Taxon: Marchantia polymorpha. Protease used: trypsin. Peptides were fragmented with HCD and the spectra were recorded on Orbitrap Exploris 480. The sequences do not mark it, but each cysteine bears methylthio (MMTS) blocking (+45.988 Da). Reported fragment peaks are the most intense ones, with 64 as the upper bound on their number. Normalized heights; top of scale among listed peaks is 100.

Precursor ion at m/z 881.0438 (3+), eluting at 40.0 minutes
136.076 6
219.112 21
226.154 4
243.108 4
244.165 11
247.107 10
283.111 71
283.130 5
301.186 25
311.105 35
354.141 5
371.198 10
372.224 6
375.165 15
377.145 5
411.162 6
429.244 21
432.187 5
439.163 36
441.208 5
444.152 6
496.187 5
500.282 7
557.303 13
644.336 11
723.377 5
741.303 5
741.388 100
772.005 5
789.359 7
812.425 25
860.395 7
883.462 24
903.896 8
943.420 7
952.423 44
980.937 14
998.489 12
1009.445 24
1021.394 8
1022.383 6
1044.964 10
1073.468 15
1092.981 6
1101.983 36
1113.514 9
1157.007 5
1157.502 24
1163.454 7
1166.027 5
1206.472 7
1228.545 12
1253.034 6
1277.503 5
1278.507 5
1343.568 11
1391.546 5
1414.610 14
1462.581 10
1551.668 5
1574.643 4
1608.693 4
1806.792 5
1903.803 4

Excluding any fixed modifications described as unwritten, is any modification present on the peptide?
Yes, it has oxidation on M1.

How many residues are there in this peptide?
The peptide has 29 residues.

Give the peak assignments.
Imm-Y	136.076
y2-H2O	226.154
int. QGG	243.108
y2	244.165
b2-CH4SO	247.107
a2	283.111
y3	301.186
b2	311.105
y9^2	371.198
y4	372.224
b3-CH4SO	375.165
y5	429.244
b4-CH4SO	432.187
b3	439.163
int. PSGAGA	441.208
b4	496.187
y6	500.282
y7	557.303
y8	644.336
y9-H2O	723.377
y9	741.388
y10	812.425
y11	883.462
y20^2	903.896
y21-H2O^2	943.420
y21^2	952.423
y22^2	980.937
y12	998.489
y23^2	1009.445
y24^2	1044.964
y25^2	1073.468
y26-H2O^2	1092.981
y26^2	1101.983
y13	1113.514
y27-H2O^2	1157.007
y27-NH3^2	1157.502
y14	1228.545
y15	1343.568
y16	1414.610
y17	1551.668
y18	1608.693
y20	1806.792

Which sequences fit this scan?
M(+15.99)YQGGAGGPPTGHADDDDAAPSGAGAGPK (high, 99%)